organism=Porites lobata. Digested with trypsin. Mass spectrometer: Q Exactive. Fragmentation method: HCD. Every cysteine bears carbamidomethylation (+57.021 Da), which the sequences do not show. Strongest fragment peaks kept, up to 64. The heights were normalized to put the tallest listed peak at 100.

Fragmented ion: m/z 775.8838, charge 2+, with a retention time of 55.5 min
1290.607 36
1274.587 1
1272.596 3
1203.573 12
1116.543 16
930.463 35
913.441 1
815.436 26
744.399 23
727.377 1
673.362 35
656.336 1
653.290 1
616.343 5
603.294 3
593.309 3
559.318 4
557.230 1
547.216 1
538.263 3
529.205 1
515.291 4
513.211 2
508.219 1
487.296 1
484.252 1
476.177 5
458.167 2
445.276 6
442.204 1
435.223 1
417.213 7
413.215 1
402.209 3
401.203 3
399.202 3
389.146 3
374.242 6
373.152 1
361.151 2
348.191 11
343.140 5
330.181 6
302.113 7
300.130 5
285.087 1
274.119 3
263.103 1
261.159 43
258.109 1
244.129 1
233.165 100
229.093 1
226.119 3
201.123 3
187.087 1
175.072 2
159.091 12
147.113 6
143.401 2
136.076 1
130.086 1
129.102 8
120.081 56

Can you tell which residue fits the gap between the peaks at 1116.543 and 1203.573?
The observed gap, 87.030, agrees with the residue mass of serine (S), 87.032.

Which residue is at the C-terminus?
It is lysine (K).

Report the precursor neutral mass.
The expression (m/z − 1.00728) × 2 evaluates to 1549.753 Da.

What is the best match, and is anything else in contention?
FISSWDAAGGNALNK [confident, 99%]

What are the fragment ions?
y1 147.113
y3 374.242
y4 445.276
y5 559.318
y6 616.343
y7 673.362
y8 744.399
y9 815.436
y10 930.463
y11 1116.543
y12 1203.573
b2 261.159
b3 348.191
b4 435.223
b13 1290.607
y1-H2O 129.102
y1-NH3 130.086
y2-NH3 244.129
y7-NH3 656.336
y8-NH3 727.377
y10-NH3 913.441
b3-H2O 330.181
b4-H2O 417.213
b5-H2O 603.294
b13-H2O 1272.596
a2 233.165
int(SS) 175.072
int(IS) 201.123
int(GGN) 229.093
int(DAA) 258.109
int(SW) 274.119
int(AGGN) 300.130
int(WD) 302.113
int(SSW-H2O) 343.140
int(SSW) 361.151
int(WDA) 373.152
int(SWD) 389.146
int(NALN) 413.215
int(SSWD) 476.177
immonium F 120.081
immonium W 159.091

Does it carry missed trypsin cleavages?
None present.

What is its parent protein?
Uncharacterized protein (PLOB_00022855, A0ABN8NN24), residues 184 to 198.

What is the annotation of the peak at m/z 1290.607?
m/z 1290.607, ion b13, the first 13 residues (FISSWDAAGGNAL), charge 1+.

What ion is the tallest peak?
The m/z 233.165 peak is a2, meaning the first 2 residues (FI), charge 1+, minus CO.